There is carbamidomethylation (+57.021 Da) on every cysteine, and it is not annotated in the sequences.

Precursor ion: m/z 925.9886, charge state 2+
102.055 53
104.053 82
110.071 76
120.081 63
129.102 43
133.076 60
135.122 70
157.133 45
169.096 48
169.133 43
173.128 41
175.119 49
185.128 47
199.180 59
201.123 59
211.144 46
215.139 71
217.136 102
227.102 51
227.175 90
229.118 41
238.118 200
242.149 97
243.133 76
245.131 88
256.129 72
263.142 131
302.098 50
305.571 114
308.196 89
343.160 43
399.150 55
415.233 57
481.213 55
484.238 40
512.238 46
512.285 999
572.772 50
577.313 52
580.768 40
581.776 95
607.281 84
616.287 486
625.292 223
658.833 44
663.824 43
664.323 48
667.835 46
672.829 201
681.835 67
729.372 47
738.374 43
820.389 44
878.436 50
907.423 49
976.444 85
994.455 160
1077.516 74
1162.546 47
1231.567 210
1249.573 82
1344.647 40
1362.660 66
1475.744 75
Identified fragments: y2 +ML (263.142), b5 (481.213), b8 +PEL (820.389), b9 +S (907.423), b10 +S (994.455), b12 +PA (1162.546), b12++ (581.776), b13 +S (1249.573), b13++ (625.292), b14 +I (1362.660), b14++ (681.835), b15 +L (1475.744), b15++ (738.374), y2-H2O (245.131), b10-H2O (976.444), b12-H2O++ (572.772), b13-H2O (1231.567), b13-H2O++ (616.287), b14-H2O (1344.647), b14-H2O++ (672.829), b15-H2O++ (729.372), internal PA (169.096), internal LS-CO (173.128), internal IL-CO (199.180), internal LS (201.123), internal EL-CO (215.139), internal PE (227.102), internal IL (227.175), internal SPA-H2O (238.118), internal EL (243.133), internal SPA (256.129), internal SSPA (343.160), imm(E) (102.055), imm(M) (104.053), imm(H) (110.071)
Assignment: AQGSHPELSSPASILIML (confidence 0.99)
Mods: none
Theoretical neutral mass: 1849.9608 Da
Intensity explained: 56%
Cleavage: one end was not made by the enzyme
Order not shown by the fragments: A1-H5, P6-L8, P11-A12, M17-L18

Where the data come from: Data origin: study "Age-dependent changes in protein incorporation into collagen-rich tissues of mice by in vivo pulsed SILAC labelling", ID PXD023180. Origin (species): Mus musculus. Sample conditions: treatment: pulsed SILAC heavy lysine diet. Enzyme: trypsin. MS2 fragmentation method: HCD.